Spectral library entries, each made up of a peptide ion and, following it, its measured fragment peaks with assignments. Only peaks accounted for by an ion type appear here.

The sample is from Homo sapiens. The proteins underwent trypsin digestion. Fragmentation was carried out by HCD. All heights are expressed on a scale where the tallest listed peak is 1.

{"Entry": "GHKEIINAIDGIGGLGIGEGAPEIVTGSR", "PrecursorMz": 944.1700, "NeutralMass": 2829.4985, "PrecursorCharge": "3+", "mz": [186.09, 195.09, 299.17, 420.22, 429.74, 519.29, 631.34, 632.37, 678.40, 773.42, 858.46, 929.50, 938.50, 976.56, 986.53, 1115.57, 1172.59, 1261.69, 1342.72], "I": [0.05, 0.08, 0.06, 0.10, 0.06, 0.12, 0.07, 0.20, 0.07, 0.21, 0.99, 0.20, 0.07, 0.09, 0.52, 0.11, 1.00, 0.09, 0.37], "ann": ["int. NA", "b2", "int. INA", "y4", "y8^2", "y5", "b12^2", "y6", "b6", "b16^2", "y8", "y9", "precursor-NH3^3", "b9", "y10", "y11", "y12", "b12", "y14"]}
Confidence: firm, 99%

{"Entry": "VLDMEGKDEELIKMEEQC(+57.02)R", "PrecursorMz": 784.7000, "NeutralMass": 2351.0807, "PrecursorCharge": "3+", "mz": [175.12, 185.16, 213.16, 328.19, 463.21, 592.25, 721.29, 852.33, 980.43, 1093.50, 1206.60], "I": [0.48, 1.00, 0.23, 0.42, 0.21, 0.16, 0.54, 0.99, 0.88, 0.17, 0.14], "ann": ["y1", "a2", "b2", "b3", "y3", "y4", "y5", "y6", "y7", "y8", "y9"]}
Confidence: firm, 99%